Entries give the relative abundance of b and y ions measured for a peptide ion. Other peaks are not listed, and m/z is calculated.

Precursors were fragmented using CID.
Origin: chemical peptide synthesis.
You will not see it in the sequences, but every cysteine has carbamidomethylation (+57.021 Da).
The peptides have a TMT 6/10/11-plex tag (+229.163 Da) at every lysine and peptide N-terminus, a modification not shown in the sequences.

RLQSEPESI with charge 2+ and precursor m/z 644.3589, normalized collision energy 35
219.134 60 <y2+>
348.177 20 <y3+>
357.727 90 <b4++>
386.271 90 <b1+>
422.248 930 <b5++>
445.229 410 <y4+>
470.774 170 <b6++>
499.355 80 <b2+>
535.296 1000 <b7++>
574.272 20 <y5+>
578.812 950 <b8++>
627.414 290 <b3+>
714.446 90 <b4+>
843.489 810 <b5+>
902.447 20 <y8+>
1069.584 150 <b7+>
1156.616 20 <b8+>

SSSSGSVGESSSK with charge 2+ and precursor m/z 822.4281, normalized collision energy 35
317.202 227 <b1+>
376.276 591 <y1+>
404.234 182 <b2+>
463.308 386 <y2+>
491.266 159 <b3+>
505.272 23 <y8++>
533.783 45 <y9++>
550.340 409 <y3+>
577.299 68 <y10++>
578.298 250 <b4+>
635.320 318 <b5+>
637.372 1000 <y4+>
664.331 68 <y12++>
722.352 886 <b6+>
766.414 114 <y5+>
878.442 205 <b8+>
922.504 545 <y7+>
1007.484 932 <b9+>
1009.536 136 <y8+>
1066.558 477 <y9+>
1094.516 273 <b10+>
1153.590 409 <y10+>
1181.548 91 <b11+>
1240.622 318 <y11+>
1268.580 159 <b12+>
1327.654 409 <y12+>

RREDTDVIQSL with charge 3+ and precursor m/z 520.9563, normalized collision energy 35
219.134 110 <y2+>
271.690 10 <b2++>
347.193 20 <y3+>
386.271 10 <b1+>
393.725 70 <b4++>
444.248 20 <b5++>
460.277 10 <y4+>
501.762 190 <b6++>
542.372 10 <b2+>
551.296 150 <b7++>
559.345 10 <y5+>
607.838 470 <b8++>
671.867 1000 <b9++>
674.372 10 <y6+>
715.383 250 <b10++>
775.420 20 <y7+>
887.490 10 <b5+>

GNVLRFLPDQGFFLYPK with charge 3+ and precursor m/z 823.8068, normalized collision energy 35
376.276 150 <y1+>
385.248 20 <b5++>
458.782 20 <b6++>
473.328 580 <y2+>
500.303 30 <b3+>
515.324 20 <b7++>
563.850 40 <b8++>
613.387 20 <b4+>
621.364 1000 <b9++>
636.392 210 <y3+>
672.363 30 <y9++>
685.393 100 <b10++>
713.904 90 <b11++>
720.890 60 <y10++>
749.476 160 <y4+>
769.488 40 <b5+>
777.432 30 <y11++>
787.438 150 <b12++>
850.966 20 <y12++>
860.972 430 <b13++>
896.544 130 <y5+>
916.557 10 <b6+>
917.514 580 <b14++>
929.017 10 <y13++>
985.559 110 <y14++>
999.046 460 <b15++>
1029.641 70 <b7+>
1035.093 10 <y15++>
1043.613 20 <y6+>
1047.572 40 <b16++>
1092.114 20 <y16++>
1100.634 20 <y7+>
1228.693 190 <y8+>
1241.720 50 <b9+>
1369.779 10 <b10+>
1426.800 10 <b11+>
1440.772 30 <y10+>
1573.869 20 <b12+>
1997.085 20 <b15+>

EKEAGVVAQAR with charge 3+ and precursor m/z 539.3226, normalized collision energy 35
175.119 120 <y1+>
246.156 30 <y2+>
350.709 10 <y7++>
359.213 290 <b1+>
374.215 40 <y3+>
423.260 1000 <b3++>
445.252 170 <y4+>
458.779 420 <b4++>
487.290 600 <b5++>
544.320 130 <y5+>
586.358 700 <b7++>
621.877 670 <b8++>
629.377 450 <y10++>
643.389 110 <y6+>
685.906 900 <b9++>
700.410 310 <y7+>
721.424 450 <b10++>
771.447 300 <y8+>
900.490 70 <y9+>
916.550 20 <b4+>
973.572 20 <b5+>
1072.640 20 <b6+>
1171.709 10 <b7+>
1242.746 20 <b8+>

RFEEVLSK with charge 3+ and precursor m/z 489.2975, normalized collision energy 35
193.639 40 <b1++>
232.158 10 <y2++>
267.173 30 <b2++>
288.700 20 <y3++>
331.695 340 <b3++>
376.276 320 <y1+>
386.271 30 <b1+>
396.216 1000 <b4++>
445.750 360 <b5++>
463.308 930 <y2+>
467.276 40 <y6++>
502.292 290 <b6++>
533.340 10 <b2+>
545.808 90 <b7++>
576.392 520 <y3+>
662.382 20 <b3+>
675.460 250 <y4+>
791.425 60 <b4+>
804.503 80 <y5+>
890.493 90 <b5+>
933.545 10 <y6+>
1003.577 40 <b6+>
1090.609 10 <b7+>

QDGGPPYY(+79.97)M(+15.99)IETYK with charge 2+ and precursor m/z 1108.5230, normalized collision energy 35
358.229 100 <b1+>
376.276 270 <y1+>
473.256 1000 <b2+>
530.277 140 <b3+>
539.339 140 <y2+>
587.299 430 <b4+>
640.387 210 <y3+>
684.351 70 <b5+>
718.325 20 <y8++>
766.851 20 <y9++>
769.429 110 <y4+>
781.404 30 <b6+>
815.377 50 <y10++>
872.399 50 <y12++>
882.513 60 <y5+>
929.912 30 <y13++>
944.468 120 <b7+>
1029.549 350 <y6+>
1187.497 50 <b8+>
1272.578 40 <y7+>
1334.533 20 <b9+>
1435.642 10 <y8+>
1447.617 30 <b10+>
1532.695 60 <y9+>
1576.659 90 <b11+>
1629.747 180 <y10+>
1677.707 10 <b12+>
1686.769 40 <y11+>
1743.790 390 <y12+>
1840.770 40 <b13+>
1858.817 30 <y13+>

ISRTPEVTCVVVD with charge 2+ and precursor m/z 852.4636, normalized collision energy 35
343.254 10 <b1+>
457.269 20 <b6++>
557.327 10 <b8++>
586.387 10 <b3+>
637.342 160 <b9++>
637.824 70 <y11++>
687.435 540 <b4+>
736.411 1000 <b11++>
785.945 380 <b12++>
913.530 30 <b6+>
1012.599 30 <b7+>
1113.646 20 <b8+>
1273.677 10 <b9+>
1361.673 20 <y12+>
1372.746 40 <b10+>
1471.814 20 <b11+>

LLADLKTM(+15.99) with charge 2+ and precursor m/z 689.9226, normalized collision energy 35
343.254 460 <b1+>
456.338 220 <b2+>
527.375 180 <b3+>
556.876 410 <b6++>
607.400 520 <b7++>
624.359 80 <y3+>
642.402 1000 <b4+>
737.443 490 <y4+>
755.486 100 <b5+>
852.470 100 <y5+>
923.507 170 <y6+>
1036.591 180 <y7+>
1112.744 20 <b6+>

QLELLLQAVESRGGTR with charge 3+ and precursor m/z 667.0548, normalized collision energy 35
317.175 517 <y6++>
333.188 34 <y3+>
358.229 241 <b1+>
381.696 34 <y7++>
390.210 241 <y4+>
431.230 103 <y8++>
466.749 34 <y9++>
471.313 207 <b2+>
530.778 103 <y10++>
546.311 69 <y5+>
587.320 172 <y11++>
600.355 759 <b3+>
633.343 207 <y6+>
643.862 138 <y12++>
700.404 517 <y13++>
713.440 759 <b4+>
762.385 69 <y7+>
764.926 241 <y14++>
805.477 207 <b12++>
821.468 1000 <y15++>
826.524 1000 <b5+>
833.988 34 <b13++>
861.454 69 <y8+>
862.499 138 <b14++>
913.023 448 <b15++>
932.491 69 <y9+>
939.608 345 <b6+>
1060.549 34 <y10+>
1067.666 103 <b7+>
1138.703 69 <b8+>
1173.633 69 <y11+>
1237.772 34 <b9+>
1366.814 103 <b10+>